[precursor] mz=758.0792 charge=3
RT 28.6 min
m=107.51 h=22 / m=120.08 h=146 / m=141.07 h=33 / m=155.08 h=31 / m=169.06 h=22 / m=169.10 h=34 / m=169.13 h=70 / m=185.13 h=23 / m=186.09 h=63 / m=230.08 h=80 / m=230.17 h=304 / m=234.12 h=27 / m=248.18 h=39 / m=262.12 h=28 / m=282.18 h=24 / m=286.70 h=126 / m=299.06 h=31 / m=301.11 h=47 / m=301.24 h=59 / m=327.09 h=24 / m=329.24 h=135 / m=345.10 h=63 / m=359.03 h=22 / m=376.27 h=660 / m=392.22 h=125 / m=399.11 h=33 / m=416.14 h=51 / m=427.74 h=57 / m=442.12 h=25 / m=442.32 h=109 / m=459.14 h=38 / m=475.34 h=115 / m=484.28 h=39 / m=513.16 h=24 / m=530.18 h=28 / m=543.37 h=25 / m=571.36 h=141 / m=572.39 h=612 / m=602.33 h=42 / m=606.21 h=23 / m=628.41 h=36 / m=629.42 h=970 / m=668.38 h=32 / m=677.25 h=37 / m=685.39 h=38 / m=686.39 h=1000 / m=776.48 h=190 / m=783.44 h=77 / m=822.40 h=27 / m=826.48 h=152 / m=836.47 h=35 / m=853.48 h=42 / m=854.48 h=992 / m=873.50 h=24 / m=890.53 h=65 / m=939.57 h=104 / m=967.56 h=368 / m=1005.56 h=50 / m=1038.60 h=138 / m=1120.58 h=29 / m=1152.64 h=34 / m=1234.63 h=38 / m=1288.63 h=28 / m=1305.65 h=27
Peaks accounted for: 376.27 -> y1 +K(+229.16); 475.34 -> y2 +V; 572.39 -> y3 +P; 286.70 -> y3²⁺; 629.42 -> y4 +G; 776.48 -> y5 +F; 890.53 -> y6 +N; 1005.56 -> y7 +D; 1120.58 -> y8 +D; 1234.63 -> y9 +N; 329.24 -> b1 +(+229.16)-V; 442.32 -> b2 +L; 571.36 -> b3 +E; 686.39 -> b4 +D; 783.44 -> b5 +P; 854.48 -> b6 +A; 967.56 -> b7 +I; 1038.60 -> b8 +A; 1152.64 -> b9 +N; 873.50 -> y6-NH3; 1288.63 -> y10-NH3; 668.38 -> b4-H2O; 836.47 -> b6-H2O; 301.24 -> a1; 543.37 -> a3; 826.48 -> a6; 939.57 -> a7; 155.08 -> internal-GP; 169.10 -> internal-PA; 185.13 -> internal-AI; 186.09 -> internal-AN; 230.08 -> internal-ND; 234.12 -> internal-NF-CO; 262.12 -> internal-NF; 282.18 -> internal-PAI; 301.11 -> internal-AND; 345.10 -> internal-NDD; 416.14 -> internal-ANDD; 459.14 -> internal-NDDN; 120.08 -> immonium F; 230.17 -> tag ion
Candidate sequences:
#1 (+229.16)-VLEDPAIANDDNFGPVK(+229.16) (0.99)
PTMs: a TMT 6/10/11-plex tag on the N-terminus and a TMT 6/10/11-plex tag on K17 | Formula: C96[13C]8H164N22[15N]2O32 | Theoretical neutral mass: 2271.2153 Da | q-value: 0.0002 | Neutral mass: 2271.216 Da | Order not shown by the fragments: none

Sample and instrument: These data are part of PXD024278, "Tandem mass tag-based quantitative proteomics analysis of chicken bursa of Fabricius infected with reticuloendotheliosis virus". The sample was taken from Gallus gallus. Conditions of this sample: strain: specific-pathogen-free chicken; material: bursa of Fabricius; fraction: 5. Proteins were cut into peptides with trypsin. Tandem mass spectra were obtained on Q Exactive Plus by means of HCD fragmentation.